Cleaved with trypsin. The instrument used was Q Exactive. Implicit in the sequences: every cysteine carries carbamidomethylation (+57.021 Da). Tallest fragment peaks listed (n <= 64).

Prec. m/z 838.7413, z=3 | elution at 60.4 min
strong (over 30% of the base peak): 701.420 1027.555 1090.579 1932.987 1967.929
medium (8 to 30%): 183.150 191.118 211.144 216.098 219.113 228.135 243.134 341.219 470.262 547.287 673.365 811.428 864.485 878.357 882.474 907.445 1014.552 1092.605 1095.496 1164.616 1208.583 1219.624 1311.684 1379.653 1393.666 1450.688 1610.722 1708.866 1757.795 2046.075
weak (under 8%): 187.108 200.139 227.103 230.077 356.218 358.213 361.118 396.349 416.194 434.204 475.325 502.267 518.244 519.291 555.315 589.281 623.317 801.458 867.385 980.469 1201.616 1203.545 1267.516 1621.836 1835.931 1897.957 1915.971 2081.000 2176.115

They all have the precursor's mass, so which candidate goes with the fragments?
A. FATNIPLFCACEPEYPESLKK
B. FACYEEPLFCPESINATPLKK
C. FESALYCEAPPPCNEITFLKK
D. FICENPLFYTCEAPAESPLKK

FATNIPLFCACEPEYPESLKK, labeled A.

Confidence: 99%
Labelled peaks: 1090.579 = y_9, 1967.929 = y_16, 701.420 = y_6, 1450.688 = y_12, 1379.653 = y_11, 864.485 = y_7, 1610.722 = y_13, 1757.795 = y_14, 191.118 = a_2, 219.113 = b_2, 1219.624 = y_10, 547.287 = b_5, 589.281 = int PLFCA, 358.213 = int PLF, 416.194 = b_4-H2O, 518.244 = int PLFC, 519.291 = a_5, 475.325 = y_4, 361.118 = int ACE, 1201.616 = y_10-H2O, 555.315 = int PESLK, 434.204 = b_4, 2081.000 = y_17